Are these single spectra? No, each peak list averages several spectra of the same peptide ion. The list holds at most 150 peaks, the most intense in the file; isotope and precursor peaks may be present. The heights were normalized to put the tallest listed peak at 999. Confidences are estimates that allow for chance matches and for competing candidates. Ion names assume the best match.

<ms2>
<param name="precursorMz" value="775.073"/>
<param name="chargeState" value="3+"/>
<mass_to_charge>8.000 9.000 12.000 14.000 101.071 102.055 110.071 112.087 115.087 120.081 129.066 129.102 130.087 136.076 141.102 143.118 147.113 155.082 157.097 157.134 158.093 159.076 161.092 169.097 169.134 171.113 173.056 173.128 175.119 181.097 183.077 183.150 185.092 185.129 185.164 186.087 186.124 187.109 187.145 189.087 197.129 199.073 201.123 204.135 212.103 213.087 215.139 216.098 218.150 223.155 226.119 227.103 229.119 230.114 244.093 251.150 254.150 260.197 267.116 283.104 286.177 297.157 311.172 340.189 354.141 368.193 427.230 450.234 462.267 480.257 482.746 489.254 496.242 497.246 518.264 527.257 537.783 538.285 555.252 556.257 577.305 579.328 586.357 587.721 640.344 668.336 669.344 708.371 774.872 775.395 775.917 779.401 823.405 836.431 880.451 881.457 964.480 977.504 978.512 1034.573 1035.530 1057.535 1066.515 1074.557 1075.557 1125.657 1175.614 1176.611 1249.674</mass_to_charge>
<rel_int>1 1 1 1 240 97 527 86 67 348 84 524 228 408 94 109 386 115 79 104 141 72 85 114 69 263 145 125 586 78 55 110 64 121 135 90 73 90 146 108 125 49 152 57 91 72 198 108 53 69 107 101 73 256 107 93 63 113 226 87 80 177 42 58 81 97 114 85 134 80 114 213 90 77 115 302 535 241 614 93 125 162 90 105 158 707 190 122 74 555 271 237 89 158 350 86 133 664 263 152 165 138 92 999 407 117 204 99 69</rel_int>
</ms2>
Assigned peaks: 175.119 is y(1)+ +R, 579.328 is y(4)+ +LQY, 708.371 is y(5)+ +E, 779.401 is y(6)+ +A, 880.451 is y(7)+ +T, 977.504 is y(8)+ +P, 489.254 is y(8)++, 1074.557 is y(9)+ +P, 537.783 is y(9)++, 1175.614 is y(10)+ +T, 189.087 is b(2)+ +TS, 555.252 is b(5)+ +TQH, 668.336 is b(6)+ +I, 836.431 is b(8)+ +PA, 964.480 is b(9)+ +Q, 482.746 is b(9)++, 1035.530 is b(10)+ +A, 518.264 is b(10)++, 158.093 is y(1)-NH3+, 480.257 is y(8)-H2O++, 1057.535 is y(9)-NH3+, 161.092 is a(2)+, 527.257 is a(5)+, 640.344 is a(6)+, 141.102 is PA-CO internal, 157.134 is AL-CO internal, 169.097 is PA internal, 185.129 is AL internal, 187.145 is LT-CO internal, 197.129 is LT-H2O internal, 212.103 is TQ-H2O internal, 215.139 is LT internal, 223.155 is HI-CO internal, 230.114 is TQ internal, 251.150 is HI internal, 286.177 is ALT internal, 297.157 is PAQ internal, 368.193 is PAQA internal, 496.242 is PPTAE internal, 101.071 is imm(Q), 102.055 is imm(E), 110.071 is imm(H), 112.087 is imm(R-NH3), 136.076 is imm(Y), 538.285 is y(9)++ iso1, 556.257 is b(5)+ iso1, 669.344 is b(6)+ iso1, 881.457 is y(7)+ iso1, 978.512 is y(8)+ iso1, 1075.557 is y(9)+ iso1, 1176.611 is y(10)+ iso1
Candidate: TSTQHIPAQALTPPTAELQYR
Est. probability: 0.99
Lower-ranked matches: none found
Share of listed intensity explained: 62%
Bonds covered: 14 of 20
Organism: Escherichia coli

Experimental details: The biological material was derived from Escherichia coli. MS/MS fragmentation: HCD.